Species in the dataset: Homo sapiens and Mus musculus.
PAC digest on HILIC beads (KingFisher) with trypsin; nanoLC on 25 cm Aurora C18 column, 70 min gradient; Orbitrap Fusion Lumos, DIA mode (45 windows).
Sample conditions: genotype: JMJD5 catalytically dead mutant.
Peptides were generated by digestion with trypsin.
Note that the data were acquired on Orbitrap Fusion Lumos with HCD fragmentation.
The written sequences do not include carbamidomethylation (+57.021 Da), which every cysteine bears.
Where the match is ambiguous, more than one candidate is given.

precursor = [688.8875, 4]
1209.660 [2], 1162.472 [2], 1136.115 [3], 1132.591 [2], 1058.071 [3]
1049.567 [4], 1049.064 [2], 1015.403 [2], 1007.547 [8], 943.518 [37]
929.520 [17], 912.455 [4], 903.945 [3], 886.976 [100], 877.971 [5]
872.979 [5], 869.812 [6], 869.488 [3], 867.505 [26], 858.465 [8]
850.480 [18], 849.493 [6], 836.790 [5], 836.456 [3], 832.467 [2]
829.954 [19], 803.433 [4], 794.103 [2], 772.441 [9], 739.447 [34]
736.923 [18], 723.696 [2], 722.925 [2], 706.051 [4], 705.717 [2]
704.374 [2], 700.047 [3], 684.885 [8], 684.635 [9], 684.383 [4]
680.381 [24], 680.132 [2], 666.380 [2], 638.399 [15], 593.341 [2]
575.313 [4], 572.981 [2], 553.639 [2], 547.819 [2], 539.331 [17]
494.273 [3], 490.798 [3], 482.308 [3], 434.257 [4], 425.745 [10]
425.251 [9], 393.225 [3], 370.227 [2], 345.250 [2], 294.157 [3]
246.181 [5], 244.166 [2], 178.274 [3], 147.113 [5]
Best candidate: VAEYARRFGVPIIADGGIQTVGHVVK, probability 0.99
Modified residues: none | Precursor mass error: +0.9 ppm | Bonds covered: 15 of 25 | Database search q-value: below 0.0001 | Protein: Inosine-5'-monophosphate dehydrogenase 1 (IMPDH1, P20839) | Organism: Homo sapiens | Observed mass: 2751.521 Da | Order not fixed by the main ion series: V1-V10, P11-I12
Marked peaks: 886.976 b17++; 943.518 b18++; 739.447 y7+; 867.505 y8+; 680.381 b12++; 829.954 b15++; 850.480 y8-NH3+; 736.923 b13++; 539.331 y5+; 638.399 y6+; 425.745 y8-NH3++; 425.251 y8-H2O++; 684.635 precursor-NH3++++; 772.441 b14++; 684.885 precursor-NH3++++ 13C; 858.465 b16++; 1007.547 b19++; 849.493 y8-H2O+; 147.113 y1+; 836.790 b24+++ 13C; 246.181 y2+; 877.971 b17-H2O++; 684.383 precursor-H2O++++; 434.257 y8++; 1049.567 b20-NH3++; 575.313 b10++; 803.433 b23+++; 706.051 b20+++ 13C; 1136.115 b22++; 836.456 b24+++; 393.225 internal-VGHV; 482.308 y4+; 294.157 internal-VGH; 490.798 y9++; 1058.071 b20++; 1049.064 b20-H2O++; 553.639 b15+++; 345.250 y3+; 370.227 y7++; 705.717 b20+++; 1132.591 b10-NH3+; 547.819 y11++; 1209.660 y12+